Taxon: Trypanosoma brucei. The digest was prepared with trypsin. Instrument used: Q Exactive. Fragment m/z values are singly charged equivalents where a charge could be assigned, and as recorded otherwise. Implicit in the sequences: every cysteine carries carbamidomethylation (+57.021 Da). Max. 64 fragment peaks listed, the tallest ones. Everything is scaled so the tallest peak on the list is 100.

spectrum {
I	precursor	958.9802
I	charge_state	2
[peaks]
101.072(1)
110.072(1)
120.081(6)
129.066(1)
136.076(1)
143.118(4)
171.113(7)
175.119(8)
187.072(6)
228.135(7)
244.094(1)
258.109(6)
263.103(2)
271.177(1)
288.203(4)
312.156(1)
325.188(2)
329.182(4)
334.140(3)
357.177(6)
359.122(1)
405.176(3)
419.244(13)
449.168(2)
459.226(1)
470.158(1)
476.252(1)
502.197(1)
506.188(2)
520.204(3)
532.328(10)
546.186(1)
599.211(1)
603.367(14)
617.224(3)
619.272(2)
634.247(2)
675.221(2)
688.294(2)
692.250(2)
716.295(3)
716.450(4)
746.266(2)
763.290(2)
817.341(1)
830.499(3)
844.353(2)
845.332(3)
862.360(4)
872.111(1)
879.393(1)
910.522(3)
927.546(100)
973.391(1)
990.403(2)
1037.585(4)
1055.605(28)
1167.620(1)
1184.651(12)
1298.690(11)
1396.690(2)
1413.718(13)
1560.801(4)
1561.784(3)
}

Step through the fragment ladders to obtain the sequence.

The precursor, m/z 958.9802 with charge state 2+, has neutral mass 1915.946 Da.

The y series is read from the C-terminus and starts from water plus a proton (19.018):
y1 175.119: +156.101 = R
y2 288.203: +113.084 = L/I
y3 419.244: +131.041 = M
y4 532.328: +113.084 = L/I
y5 603.367: +71.039 = A
y6 716.450: +113.083 = L/I
y7 830.499: +114.049 = N
y8 927.546: +97.047 = P
y9 1055.605: +128.059 = Q
y10 1184.651: +129.046 = E
y11 1298.690: +114.039 = N
y12 1413.718: +115.028 = D
From the last y ion up to MH+: 503.24 = a gap of unknown composition

b ions, from the N-terminus, starting at a proton (1.007):
b2 171.113: +170.106 = a gap, perhaps A + V, or G + L/I
b3 228.135: +57.022 = G
b4 357.177: +129.042 = E
b6 619.272: +262.095 = a gap, perhaps D + F, or M + M
b8 862.360: +243.088 = a gap, perhaps D + Q, or E + N, or G + W

b 357.177 plus y 1413.718 differs from the neutral mass plus two protons by 147.07 = F

Partial sequence: {170.106}GEFDNEQPNLALMLR. L = Leu or Ile.

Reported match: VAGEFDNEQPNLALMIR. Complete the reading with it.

The gap of 170.106 is VA, calculated 170.106.
Its calculated mass is 1915.946 Da, and the precursor gives 1915.946.

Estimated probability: 99%
Fragment ions: 927.55 -> y8+ | 1055.61 -> y9+ | 603.37 -> y5+ | 1413.72 -> y12+ | 419.24 -> y3+ | 1184.65 -> y10+ | 1298.69 -> y11+ | 532.33 -> y4+ | 175.12 -> y1+ | 228.14 -> b3+ | 171.11 -> b2+ | 187.07 -> int(GE) | 258.11 -> int(EQ) | 357.18 -> b4+ | 120.08 -> F immonium | 288.20 -> y2+ | 143.12 -> a2+ | 862.36 -> b8+ | 716.45 -> y6+ | 329.18 -> a4+ | 405.18 -> int(AGEF) | 334.14 -> int(GEF) | 830.50 -> y7+ | 716.30 -> b7-NH3+ | 910.52 -> y8-NH3+ | 845.33 -> b8-NH3+ | 619.27 -> b6+ | 263.10 -> int(FD) | 844.35 -> b8-H2O+ | 449.17 -> int(GEFD) | 506.19 -> int(EFDN) | 325.19 -> int(PNL) | 1396.69 -> y12-NH3+ | 129.07 -> int(AG) | 1167.62 -> y10-NH3+ | 359.12 -> int(DNE) | 973.39 -> b9-NH3+ | 244.09 -> int(NE) | 271.18 -> y2-NH3+ | 101.07 -> Q immonium